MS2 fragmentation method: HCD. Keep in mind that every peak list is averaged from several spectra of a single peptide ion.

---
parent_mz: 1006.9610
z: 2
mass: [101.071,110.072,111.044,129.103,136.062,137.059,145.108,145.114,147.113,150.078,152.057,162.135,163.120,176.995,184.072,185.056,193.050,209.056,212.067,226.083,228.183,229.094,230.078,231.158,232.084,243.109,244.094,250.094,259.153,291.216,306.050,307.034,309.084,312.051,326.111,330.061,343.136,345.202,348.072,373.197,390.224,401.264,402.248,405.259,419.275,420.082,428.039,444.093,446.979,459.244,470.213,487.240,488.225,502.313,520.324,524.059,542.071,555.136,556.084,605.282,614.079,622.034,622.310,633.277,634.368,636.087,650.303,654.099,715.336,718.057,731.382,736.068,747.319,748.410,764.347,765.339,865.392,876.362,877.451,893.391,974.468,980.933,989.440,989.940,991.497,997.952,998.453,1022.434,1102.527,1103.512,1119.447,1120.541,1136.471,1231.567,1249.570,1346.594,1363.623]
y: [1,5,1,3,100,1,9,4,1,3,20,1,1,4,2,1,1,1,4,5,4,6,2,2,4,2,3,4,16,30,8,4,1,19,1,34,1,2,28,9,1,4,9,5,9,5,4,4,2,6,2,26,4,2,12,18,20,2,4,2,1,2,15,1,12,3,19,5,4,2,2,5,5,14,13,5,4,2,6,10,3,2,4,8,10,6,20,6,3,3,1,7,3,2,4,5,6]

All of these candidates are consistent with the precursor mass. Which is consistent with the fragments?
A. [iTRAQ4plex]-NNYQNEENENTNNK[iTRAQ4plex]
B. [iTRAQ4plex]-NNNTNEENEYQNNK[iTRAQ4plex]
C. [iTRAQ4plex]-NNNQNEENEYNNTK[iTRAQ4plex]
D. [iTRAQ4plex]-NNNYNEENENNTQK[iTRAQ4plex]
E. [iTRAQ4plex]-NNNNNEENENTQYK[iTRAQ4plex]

The answer is D, [iTRAQ4plex]-NNNYNEENENNTQK[iTRAQ4plex]. Per candidate, the matched b and y ions number 4 for A, 5 for B, 4 for C, 17 for D and 5 for E.

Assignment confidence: secure, 99%
Matched peaks: {"y1+": 291.22, "y2+": 419.28, "y3+": 520.32, "y4+": 634.37, "y5+": 748.41, "y6+": 877.45, "y7+": 991.50, "y8+": 1120.54, "y10+": 1363.62, "b1+": 259.15, "b2+": 373.20, "b3+": 487.24, "b4+": 650.30, "b5+": 764.35, "b6+": 893.39, "b7+": 1022.43, "b8+": 1136.47, "y2-H2O+": 401.26, "y2-NH3+": 402.25, "y3-H2O+": 502.31, "y5-NH3+": 731.38, "y7-NH3+": 974.47, "y8-H2O+": 1102.53, "y8-NH3+": 1103.51, "y9-H2O+": 1231.57, "y10-NH3+": 1346.59, "b3-NH3+": 470.21, "b4-NH3+": 633.28, "b5-NH3+": 747.32, "b6-NH3+": 876.36, "b8-NH3+": 1119.45, "a1+": 231.16, "a2+": 345.20, "a3+": 459.24, "a4+": 622.31, "a6+": 865.39, "precursor-H2O++": 997.95, "precursor-NH3++": 998.45, "int NE-H2O": 226.08, "int NN": 229.09, "int NE": 244.09, "immonium Q": 101.07, "intact tag": 145.11, "b5+ iso1": 765.34}